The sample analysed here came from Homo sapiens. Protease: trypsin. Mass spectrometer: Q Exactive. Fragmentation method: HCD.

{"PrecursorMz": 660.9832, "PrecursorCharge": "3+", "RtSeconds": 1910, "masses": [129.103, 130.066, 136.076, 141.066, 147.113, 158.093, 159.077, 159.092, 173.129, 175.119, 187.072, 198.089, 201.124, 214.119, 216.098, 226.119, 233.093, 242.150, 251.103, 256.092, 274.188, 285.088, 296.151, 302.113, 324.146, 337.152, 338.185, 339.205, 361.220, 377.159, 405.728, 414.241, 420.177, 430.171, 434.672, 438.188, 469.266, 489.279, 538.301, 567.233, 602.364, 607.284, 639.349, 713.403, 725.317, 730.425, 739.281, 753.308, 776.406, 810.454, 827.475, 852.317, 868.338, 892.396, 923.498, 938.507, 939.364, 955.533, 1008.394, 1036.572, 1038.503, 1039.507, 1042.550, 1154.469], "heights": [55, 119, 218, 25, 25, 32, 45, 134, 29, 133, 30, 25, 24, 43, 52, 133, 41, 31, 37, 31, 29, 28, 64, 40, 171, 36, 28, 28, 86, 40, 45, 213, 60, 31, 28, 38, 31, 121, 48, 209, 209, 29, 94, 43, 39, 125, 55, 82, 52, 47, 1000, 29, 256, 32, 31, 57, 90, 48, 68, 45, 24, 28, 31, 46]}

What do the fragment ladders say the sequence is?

From precursor m/z 660.9832 and charge 3+, the neutral mass comes to 1979.928 Da.

The y series is read from the C-terminus and starts from water plus a proton (19.018):
y1 175.119: +156.101 = R
y2 274.188: +99.069 = V
y3 361.220: +87.032 = S
y4 489.279: +128.059 = Q
y5 602.364: +113.085 = L/I
y6 730.425: +128.061 = Q
y7 827.475: +97.050 = P
y8 955.533: +128.058 = Q
The last y ion falls 1025.40 short of MH+, which corresponds to residues left unassigned

Beginning at a proton (1.007), read the b ions from the N-terminus:
b2 324.146: +323.139 = possibly H + W
b3 438.188: +114.042 = N
b4 567.233: +129.045 = E
b5 753.308: +186.075 = W
b6 868.338: +115.030 = D
b7 939.364: +71.026 = A
b9 1154.469: +215.105 = possibly N + T, or Q + S

Joining the ladders at b 939.364 and y 955.533: 87.05 = S

These singly charged ions give only part of the sequence: [323.139 Da]NEWDASQPQLQSVR. Each L may be isoleucine.

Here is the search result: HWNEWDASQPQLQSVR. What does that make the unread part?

323.139: HW, 323.138 by calculation
The whole peptide comes to 1979.924 Da, against 1979.928 measured.

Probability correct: 0.99
Fragment annotation:
175.119 → y1
274.188 → y2
361.220 → y3
489.279 → y4
602.364 → y5
730.425 → y6
827.475 → y7
414.241 → y7²⁺
955.533 → y8
324.146 → b2
438.188 → b3
567.233 → b4
753.308 → b5
377.159 → b5²⁺
868.338 → b6
434.672 → b6²⁺
939.364 → b7
1154.469 → b9
158.093 → y1-NH3
713.403 → y6-NH3
810.454 → y7-NH3
405.728 → y7-NH3²⁺
938.507 → y8-NH3
469.266 → y8-H2O²⁺
420.177 → b3-H2O
1008.394 → b8-H2O
296.151 → a2
725.317 → a5
141.066 → internal AS-H2O
159.077 → internal AS
187.072 → internal DA
198.089 → internal SQ-H2O
216.098 → internal SQ
226.119 → internal QP
242.150 → internal QL
302.113 → internal WD
339.205 → internal PQL
430.171 → internal WNE
159.092 → immonium W